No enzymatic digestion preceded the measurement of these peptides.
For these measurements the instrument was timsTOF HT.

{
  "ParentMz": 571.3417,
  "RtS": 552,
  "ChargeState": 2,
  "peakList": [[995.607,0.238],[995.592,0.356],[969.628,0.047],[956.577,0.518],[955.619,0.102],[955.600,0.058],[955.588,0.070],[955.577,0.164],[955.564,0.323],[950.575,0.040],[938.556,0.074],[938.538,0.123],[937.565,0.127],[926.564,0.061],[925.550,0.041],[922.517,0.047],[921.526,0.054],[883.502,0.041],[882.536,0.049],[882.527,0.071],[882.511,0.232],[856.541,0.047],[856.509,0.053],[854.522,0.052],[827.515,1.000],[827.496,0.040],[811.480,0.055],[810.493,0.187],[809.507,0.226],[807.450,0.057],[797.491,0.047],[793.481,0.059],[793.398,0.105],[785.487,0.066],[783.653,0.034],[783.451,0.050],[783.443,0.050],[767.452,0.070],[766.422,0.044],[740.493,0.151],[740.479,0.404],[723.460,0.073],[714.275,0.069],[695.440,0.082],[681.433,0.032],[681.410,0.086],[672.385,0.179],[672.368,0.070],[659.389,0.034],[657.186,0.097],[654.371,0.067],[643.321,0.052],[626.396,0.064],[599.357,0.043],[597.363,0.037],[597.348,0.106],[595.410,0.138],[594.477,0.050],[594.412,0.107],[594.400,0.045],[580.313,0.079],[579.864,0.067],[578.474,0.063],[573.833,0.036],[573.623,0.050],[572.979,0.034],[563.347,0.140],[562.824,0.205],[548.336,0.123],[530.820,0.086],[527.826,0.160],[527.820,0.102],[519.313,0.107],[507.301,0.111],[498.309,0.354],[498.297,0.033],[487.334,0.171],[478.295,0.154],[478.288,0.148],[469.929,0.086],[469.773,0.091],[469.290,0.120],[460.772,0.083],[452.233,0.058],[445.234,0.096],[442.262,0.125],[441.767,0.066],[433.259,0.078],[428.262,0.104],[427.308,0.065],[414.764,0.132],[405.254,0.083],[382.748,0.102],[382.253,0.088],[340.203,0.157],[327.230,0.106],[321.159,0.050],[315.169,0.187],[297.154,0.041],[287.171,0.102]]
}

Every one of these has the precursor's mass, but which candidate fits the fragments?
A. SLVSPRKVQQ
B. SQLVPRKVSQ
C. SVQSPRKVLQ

Option C, SVQSPRKVLQ. A count of matched b and y ions gives 3 for A, 7 for B and 11 for C.

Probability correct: 0.99
Peak assignments:
- 827.515: y7
- 740.479: y6
- 498.309: b9++
- 955.564: y8
- 995.607: b9
- 882.511: b8
- 809.507: y7-H2O
- 562.824: p-NH3++
- 315.169: b3
- 810.493: y7-NH3
- 478.288: y8++
- 937.565: y8-H2O
- 938.538: y8-NH3
- 469.290: y8-H2O++
- 519.313: y9-NH3++
- 594.412: int. PRKVL
- 287.171: a3
- 527.820: y9++
- 469.773: y8-NH3++
- 405.254: y7-H2O++
- 723.460: y6-NH3
- 441.767: b8++
- 626.396: y5-NH3
- 854.522: a8
- 783.443: b7
- 766.422: b7-NH3
- 297.154: b3-H2O